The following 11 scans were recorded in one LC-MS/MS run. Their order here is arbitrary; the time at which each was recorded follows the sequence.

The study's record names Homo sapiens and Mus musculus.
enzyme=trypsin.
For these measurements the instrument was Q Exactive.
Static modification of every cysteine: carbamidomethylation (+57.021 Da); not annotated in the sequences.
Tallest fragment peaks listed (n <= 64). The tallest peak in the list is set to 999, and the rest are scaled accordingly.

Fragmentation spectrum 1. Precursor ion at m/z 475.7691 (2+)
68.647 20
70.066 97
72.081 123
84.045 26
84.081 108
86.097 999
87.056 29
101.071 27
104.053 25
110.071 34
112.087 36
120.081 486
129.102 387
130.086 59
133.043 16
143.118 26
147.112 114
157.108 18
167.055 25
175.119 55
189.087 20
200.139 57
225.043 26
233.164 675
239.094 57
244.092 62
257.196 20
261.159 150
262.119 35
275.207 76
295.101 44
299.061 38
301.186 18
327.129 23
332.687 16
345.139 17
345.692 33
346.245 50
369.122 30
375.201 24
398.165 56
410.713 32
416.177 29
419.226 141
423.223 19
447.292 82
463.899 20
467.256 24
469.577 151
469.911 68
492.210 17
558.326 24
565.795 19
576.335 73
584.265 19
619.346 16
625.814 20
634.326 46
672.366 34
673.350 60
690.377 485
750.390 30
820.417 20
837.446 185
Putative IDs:
#1 LFNETAKK, 0.99
Fragment assignments:
86.097  immonium L/I
233.164  a2
120.081  immonium F
690.377  y6
129.102  y1-H2O
837.446  y7
261.159  b2
419.226  y7++
147.112  y1
84.081  immonium K-NH3
447.292  y4
275.207  y2
576.335  y5
244.092  int. NE
673.350  y6-NH3
130.086  y1-NH3
200.139  int. AK
346.245  y3
262.119  int. FN
672.366  y6-H2O
345.692  y6++
410.713  y7-NH3++
87.056  immonium N
416.177  int. NETA
84.045  immonium E-H2O
375.201  b3
467.256  prec-NH3++
558.326  y5-H2O
327.129  int. NET-H2O
257.196  y2-H2O
820.417  y7-NH3
301.186  int. TAK
345.139  int. NET
492.210  int. FNET
RT (min): 35.0

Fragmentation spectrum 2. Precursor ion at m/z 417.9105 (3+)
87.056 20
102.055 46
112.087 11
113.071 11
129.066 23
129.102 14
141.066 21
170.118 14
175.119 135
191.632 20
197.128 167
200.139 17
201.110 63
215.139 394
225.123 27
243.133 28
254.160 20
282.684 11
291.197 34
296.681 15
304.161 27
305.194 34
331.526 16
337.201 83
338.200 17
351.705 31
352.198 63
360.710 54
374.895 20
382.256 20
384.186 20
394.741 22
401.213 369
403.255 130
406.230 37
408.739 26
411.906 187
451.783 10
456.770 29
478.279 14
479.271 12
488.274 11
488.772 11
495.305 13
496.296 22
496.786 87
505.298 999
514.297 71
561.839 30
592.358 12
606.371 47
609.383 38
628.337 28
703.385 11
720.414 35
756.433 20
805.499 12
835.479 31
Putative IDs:
#1 ELPRKNLPER, 0.99
Fragment assignments:
505.298  y8++
215.139  a2
401.213  y3
411.906  prec-H2O+++
175.119  y1
496.786  y8-NH3++
337.201  y8+++
514.297  y4
201.110  y3++
360.710  b6-H2O++
606.371  b5-H2O
102.055  a1
609.383  int. PRKNL
720.414  b6-H2O
561.839  y9++
456.770  y7++
243.133  b2
628.337  y5
304.161  y2
225.123  b2-H2O
496.296  int. PRKN
254.160  int. PR
374.895  y9+++
384.186  y3-NH3
756.433  y6
382.256  int. PRK
87.056  immonium N
478.279  b4-H2O
112.087  immonium R-NH3
RT (min): 42.4

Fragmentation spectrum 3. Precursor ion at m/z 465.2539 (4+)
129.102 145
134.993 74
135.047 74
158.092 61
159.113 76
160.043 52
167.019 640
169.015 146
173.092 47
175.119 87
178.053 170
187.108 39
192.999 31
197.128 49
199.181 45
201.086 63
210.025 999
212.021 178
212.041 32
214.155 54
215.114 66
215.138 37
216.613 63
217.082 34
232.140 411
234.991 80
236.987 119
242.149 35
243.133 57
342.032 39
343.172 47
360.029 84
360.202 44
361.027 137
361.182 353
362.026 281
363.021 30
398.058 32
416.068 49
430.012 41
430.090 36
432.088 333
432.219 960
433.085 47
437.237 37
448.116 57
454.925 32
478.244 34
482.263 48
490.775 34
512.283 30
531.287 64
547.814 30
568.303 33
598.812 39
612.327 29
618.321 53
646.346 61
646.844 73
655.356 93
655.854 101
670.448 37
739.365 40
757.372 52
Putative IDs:
#1 QLKEEEKILESVAEGR, 0.99
Fragment assignments:
432.219  y4
232.140  y2
361.182  y3
655.854  b11-H2O++ iso1
655.356  b11-H2O++
175.119  y1
215.114  y2-NH3
531.287  y5
216.613  y4++
158.092  y1-NH3
214.155  a2
618.321  y6
757.372  b6
482.263  b4-NH3
343.172  y3-H2O
739.365  b6-H2O
242.149  b2
490.775  b8-H2O++
612.327  b10-NH3++
RT (min): 114.0

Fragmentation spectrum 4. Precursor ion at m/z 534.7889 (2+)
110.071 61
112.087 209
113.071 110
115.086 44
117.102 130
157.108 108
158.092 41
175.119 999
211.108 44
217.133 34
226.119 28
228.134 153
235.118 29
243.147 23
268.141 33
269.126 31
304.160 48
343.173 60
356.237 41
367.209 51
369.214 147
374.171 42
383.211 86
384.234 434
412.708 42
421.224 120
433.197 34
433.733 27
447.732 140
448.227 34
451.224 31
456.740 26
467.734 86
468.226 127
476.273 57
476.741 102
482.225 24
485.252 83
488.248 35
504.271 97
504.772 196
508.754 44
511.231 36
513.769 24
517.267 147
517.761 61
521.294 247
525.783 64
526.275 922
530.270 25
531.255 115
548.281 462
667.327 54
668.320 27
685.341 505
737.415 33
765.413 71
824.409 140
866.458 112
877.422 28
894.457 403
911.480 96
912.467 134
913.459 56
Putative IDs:
#1 VQRHPFER, 0.99
Fragment assignments:
175.119  y1
526.275  prec-NH3++
685.341  y5
548.281  y4
384.234  b3
894.457  b7
521.294  b4
112.087  immonium R-NH3
228.134  b2
824.409  y6-NH3
447.732  b7++
421.224  y6++
531.255  y4-NH3
866.458  a7
157.108  y1-H2O
476.741  y7-NH3++
504.271  b4-NH3
383.211  b6++
485.252  y7++
765.413  b6
525.783  prec-H2O++
110.071  immonium H
343.173  y5++
667.327  y5-H2O
367.209  b3-NH3
304.160  y2
211.108  b2-NH3
412.708  y6-NH3++
374.171  int. PFE
356.237  a3
158.092  y1-NH3
511.231  int. HPFE
737.415  a6
451.224  y3
235.118  int. HP
877.422  b7-NH3
668.320  y5-NH3
530.270  y4-H2O
RT (min): 35.0

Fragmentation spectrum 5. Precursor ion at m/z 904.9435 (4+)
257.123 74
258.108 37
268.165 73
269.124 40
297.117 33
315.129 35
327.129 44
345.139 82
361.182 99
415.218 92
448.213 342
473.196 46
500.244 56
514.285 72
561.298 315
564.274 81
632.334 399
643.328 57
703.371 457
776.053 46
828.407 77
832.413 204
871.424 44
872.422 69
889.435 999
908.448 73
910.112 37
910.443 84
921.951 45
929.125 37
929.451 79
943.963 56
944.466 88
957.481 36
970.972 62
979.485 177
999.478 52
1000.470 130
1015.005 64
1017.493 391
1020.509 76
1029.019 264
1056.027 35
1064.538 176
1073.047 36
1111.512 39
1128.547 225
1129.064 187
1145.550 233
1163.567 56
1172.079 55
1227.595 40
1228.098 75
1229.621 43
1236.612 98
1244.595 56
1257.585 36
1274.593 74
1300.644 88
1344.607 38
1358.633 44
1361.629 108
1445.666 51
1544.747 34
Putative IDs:
#1 LTAEVENAKCQNSKLEAAVAQSEQQGEAALSDAR, 0.99
Fragment assignments:
889.435  y9
703.371  y7
632.334  y6
1017.493  y10
448.213  y4
561.298  y5
1029.019  b19++
1145.550  y11
832.413  y8
979.485  b18++
1064.538  b20++
1000.470  y10-NH3
1361.629  y13
361.182  y3
1236.612  b23++
415.218  b4
944.466  b17++ iso1
910.443  b25+++ iso1
345.139  int. QSE
564.274  y11-H2O++
828.407  b8
1020.509  b19-NH3++
1228.098  b23-NH3++
257.123  int. QQ
1274.593  y12
268.165  b3-H2O
908.448  b16++
514.285  b5
970.972  b18-NH3++
643.328  b6
943.963  b17++
1244.595  b11
500.244  y10-H2O++
1163.567  b22-NH3++
1172.079  b22++
999.478  y10-H2O
1445.666  b13
473.196  int. QSEQ
327.129  int. QSE-H2O
871.424  y9-H2O
1358.633  b12
1227.595  b23-H2O++
1344.607  y13-NH3
258.108  int. EQ
910.112  b25+++
929.125  b26+++
315.129  int. ENA
1056.027  b20-NH3++
297.117  int. ENA-H2O
RT (min): 124.8

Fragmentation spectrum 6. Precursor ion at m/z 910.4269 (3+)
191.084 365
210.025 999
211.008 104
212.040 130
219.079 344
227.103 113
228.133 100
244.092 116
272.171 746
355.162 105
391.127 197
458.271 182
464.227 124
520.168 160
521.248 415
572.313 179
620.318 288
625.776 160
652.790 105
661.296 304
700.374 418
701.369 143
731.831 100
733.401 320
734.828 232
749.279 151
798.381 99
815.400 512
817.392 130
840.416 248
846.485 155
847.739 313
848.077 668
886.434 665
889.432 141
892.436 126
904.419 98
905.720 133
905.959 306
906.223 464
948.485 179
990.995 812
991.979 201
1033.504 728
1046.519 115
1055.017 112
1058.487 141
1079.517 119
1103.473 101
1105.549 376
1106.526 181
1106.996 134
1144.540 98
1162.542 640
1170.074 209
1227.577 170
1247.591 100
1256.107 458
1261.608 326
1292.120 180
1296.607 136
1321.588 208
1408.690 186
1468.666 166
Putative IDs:
#1 M[Oxidation]AGDETQPTRFAFVEFADQNSVPR, 0.99
Fragment assignments:
990.995  y17++
272.171  y2
1033.504  y9
886.434  y8
1162.542  y10
815.400  y7
1256.107  y22++
700.374  y6
1105.549  y19++
191.084  a2
219.079  b2
1261.608  y11
661.296  b12++
734.828  b13++
1170.074  y20++
1321.588  b12
391.127  b4
1408.690  y12
458.271  y4
572.313  y5
1227.577  y21++
1468.666  b13
520.168  b5
625.776  b11++
749.279  b7
244.092  int. DQ
1046.519  y18-NH3++
1055.017  y18++
652.790  b12-NH3++
1103.473  b10
1247.591  y22-NH3++
798.381  y7-NH3
1144.540  y10-H2O
904.419  prec-H2O+++
RT (min): 129.1

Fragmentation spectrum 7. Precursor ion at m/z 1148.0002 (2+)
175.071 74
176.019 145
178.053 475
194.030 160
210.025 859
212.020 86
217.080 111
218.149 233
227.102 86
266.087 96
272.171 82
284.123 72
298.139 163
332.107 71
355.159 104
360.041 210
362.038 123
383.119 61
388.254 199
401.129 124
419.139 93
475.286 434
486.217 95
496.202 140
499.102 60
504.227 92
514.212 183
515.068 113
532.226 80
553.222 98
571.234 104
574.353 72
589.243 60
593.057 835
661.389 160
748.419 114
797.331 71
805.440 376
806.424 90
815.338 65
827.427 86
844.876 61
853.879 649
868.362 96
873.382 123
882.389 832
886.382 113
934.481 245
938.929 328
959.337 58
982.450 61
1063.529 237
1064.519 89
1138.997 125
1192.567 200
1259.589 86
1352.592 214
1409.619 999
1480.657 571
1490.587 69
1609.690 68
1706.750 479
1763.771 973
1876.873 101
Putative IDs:
#1 SEDSIGPEAGCEEEGSSVSGLAK, 0.99
Fragment assignments:
1409.619  y14
1763.771  y18
882.389  y18++
853.879  y17++
1480.657  y15
1706.750  y17
475.286  y5
805.440  y9
938.929  y19++
934.481  y10
1063.529  y11
218.149  y2
1352.592  y13
1192.567  y12
388.254  y4
514.212  b5-H2O
298.139  int. PEA
661.389  y7
1138.997  prec-H2O++
401.129  b4-H2O
873.382  y18-H2O++
748.419  y8
886.382  b9
217.080  b2
571.234  b6-H2O
355.159  int. GPEA
1876.873  y19
868.362  b9-H2O
419.139  b4
504.227  a5
227.102  int. PE
532.226  b5
175.071  int. SS
574.353  y6
284.123  int. GPE
332.107  b3
797.331  b8-H2O
1609.690  y16
815.338  b8
844.876  y17-H2O++
982.450  y20++
589.243  b6
RT (min): 88.4

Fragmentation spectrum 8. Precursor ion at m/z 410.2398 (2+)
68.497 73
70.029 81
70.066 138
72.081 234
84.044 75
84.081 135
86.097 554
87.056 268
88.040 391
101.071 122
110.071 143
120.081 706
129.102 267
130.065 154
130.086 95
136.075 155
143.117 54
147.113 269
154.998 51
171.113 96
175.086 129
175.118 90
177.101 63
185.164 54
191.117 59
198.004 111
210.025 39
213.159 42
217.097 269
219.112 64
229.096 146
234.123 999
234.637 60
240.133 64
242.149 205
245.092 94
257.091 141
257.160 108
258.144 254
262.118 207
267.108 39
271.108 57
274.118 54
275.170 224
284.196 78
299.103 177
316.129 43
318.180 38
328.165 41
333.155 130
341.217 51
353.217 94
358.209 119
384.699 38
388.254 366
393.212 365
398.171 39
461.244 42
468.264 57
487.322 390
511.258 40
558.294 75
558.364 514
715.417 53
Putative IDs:
#1 NFAVLQK, 0.99
Fragment assignments:
234.123  a2
120.081  immonium F
86.097  immonium L/I
558.364  y5
487.322  y4
388.254  y3
147.113  y1
87.056  a1
129.102  y1-H2O
258.144  y2-NH3
72.081  immonium V
275.170  y2
262.118  b2
242.149  int. LQ
84.081  immonium K-NH3
333.155  b3
101.071  immonium Q
257.160  y2-H2O
171.113  int. AV
130.086  y1-NH3
245.092  b2-NH3
353.217  y6++
284.196  int. AVL
84.044  immonium Q-NH3
219.112  int. FA
191.117  int. FA-CO
143.117  int. AV-CO
185.164  int. VL-CO
341.217  int. VLQ
316.129  b3-NH3
213.159  int. VL
318.180  int. FAV
RT (min): 69.4

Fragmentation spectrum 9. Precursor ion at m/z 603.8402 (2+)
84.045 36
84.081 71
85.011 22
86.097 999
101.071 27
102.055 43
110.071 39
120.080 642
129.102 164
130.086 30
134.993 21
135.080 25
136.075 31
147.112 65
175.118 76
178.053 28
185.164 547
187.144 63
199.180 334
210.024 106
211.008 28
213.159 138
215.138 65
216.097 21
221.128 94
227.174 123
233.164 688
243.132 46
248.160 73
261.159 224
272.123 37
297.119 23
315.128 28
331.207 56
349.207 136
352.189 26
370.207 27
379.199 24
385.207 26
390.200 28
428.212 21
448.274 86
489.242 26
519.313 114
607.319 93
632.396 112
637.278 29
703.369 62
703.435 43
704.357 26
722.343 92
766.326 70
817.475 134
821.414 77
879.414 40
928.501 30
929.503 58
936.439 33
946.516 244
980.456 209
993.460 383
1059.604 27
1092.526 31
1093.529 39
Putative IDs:
#1 FLENALAVTTK, 0.99
Fragment assignments:
86.097  immonium L/I
233.164  a2
120.080  immonium F
946.516  y9
261.159  b2
129.102  y1-H2O
349.207  y3
817.475  y8
519.313  y5
632.396  y6
448.274  y4
248.160  y2
84.081  immonium K-NH3
215.138  int. LE-CO
147.112  y1
243.132  int. LE
703.435  y7
102.055  immonium E
84.045  immonium E-H2O
130.086  y1-NH3
928.501  y9-H2O
315.128  int. ENA
390.200  b3
1059.604  y10
370.207  int. NALA
297.119  int. ENA-H2O
428.212  int. LENA
Probably co-isolated: LVGDVDFEGVR/2 at m/z 603.31, with y1 175.118, b2 213.159, y3 331.207, b4 385.207, y5 607.319, y6 722.343, y7 821.414, y8 936.439, y9 993.460, y10 1092.526
RT (min): 101.5

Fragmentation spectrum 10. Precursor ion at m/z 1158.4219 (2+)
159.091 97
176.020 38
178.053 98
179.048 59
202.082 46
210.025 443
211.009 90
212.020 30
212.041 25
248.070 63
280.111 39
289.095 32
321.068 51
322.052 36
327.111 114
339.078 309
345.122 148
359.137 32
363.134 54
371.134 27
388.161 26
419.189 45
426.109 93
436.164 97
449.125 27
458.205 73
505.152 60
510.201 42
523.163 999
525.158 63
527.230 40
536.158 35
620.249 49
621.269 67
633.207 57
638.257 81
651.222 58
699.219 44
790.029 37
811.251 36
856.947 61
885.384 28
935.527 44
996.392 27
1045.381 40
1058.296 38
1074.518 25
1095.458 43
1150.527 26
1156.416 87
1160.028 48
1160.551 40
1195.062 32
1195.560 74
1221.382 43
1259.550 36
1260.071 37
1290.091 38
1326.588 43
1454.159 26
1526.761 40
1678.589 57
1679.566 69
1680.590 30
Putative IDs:
#1 TTCFQPTCVYSCCQPSCC, 0.99
Fragment assignments:
523.163  y4
339.078  y2
345.122  b3-H2O
436.164  int. CFQ
426.109  y3
638.257  b5
458.205  int. PTCV
621.269  int. PTCVY
248.070  int. SC
505.152  y4-H2O
179.048  y1
651.222  y5
1678.589  y13
633.207  y5-H2O
363.134  b3
321.068  y2-H2O
620.249  b5-H2O
1095.458  b9
1221.382  y9
510.201  b4
811.251  y6
536.158  int. SCCQ
359.137  int. PTC
289.095  int. CQ
996.392  b8
449.125  int. CCQ
RT (min): 104.5

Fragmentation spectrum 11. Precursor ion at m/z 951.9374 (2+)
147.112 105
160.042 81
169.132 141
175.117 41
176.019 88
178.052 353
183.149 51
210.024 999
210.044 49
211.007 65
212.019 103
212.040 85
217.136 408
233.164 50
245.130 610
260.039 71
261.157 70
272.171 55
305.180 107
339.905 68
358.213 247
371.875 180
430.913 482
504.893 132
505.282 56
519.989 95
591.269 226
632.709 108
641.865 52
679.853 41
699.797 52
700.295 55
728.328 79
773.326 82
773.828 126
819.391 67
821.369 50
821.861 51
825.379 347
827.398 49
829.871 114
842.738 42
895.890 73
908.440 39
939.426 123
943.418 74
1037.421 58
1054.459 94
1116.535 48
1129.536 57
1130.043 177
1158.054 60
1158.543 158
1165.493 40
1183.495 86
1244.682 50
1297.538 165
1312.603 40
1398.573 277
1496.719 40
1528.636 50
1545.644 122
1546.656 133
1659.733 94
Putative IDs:
#1 IMLFTNEDNPHGNDSAK, 0.99
Fragment assignments:
245.130  b2
217.136  a2
825.379  y8
1398.573  y13
358.213  b3
591.269  y6
1297.538  y12
1546.656  y14 iso1
773.828  y14++ iso1
939.426  y9
1545.644  y14
829.871  y15++
305.180  y3
147.112  y1
1054.459  y10
1183.495  y11
773.326  y14++
728.328  y7
943.418  prec-NH3++
261.157  int. LF
1037.421  y10-NH3
505.282  b4
700.295  y13++ iso1
699.797  y13++
233.164  int. LF-CO
1528.636  y14-NH3
1165.493  y11-H2O
1312.603  b11
RT (min): 83.5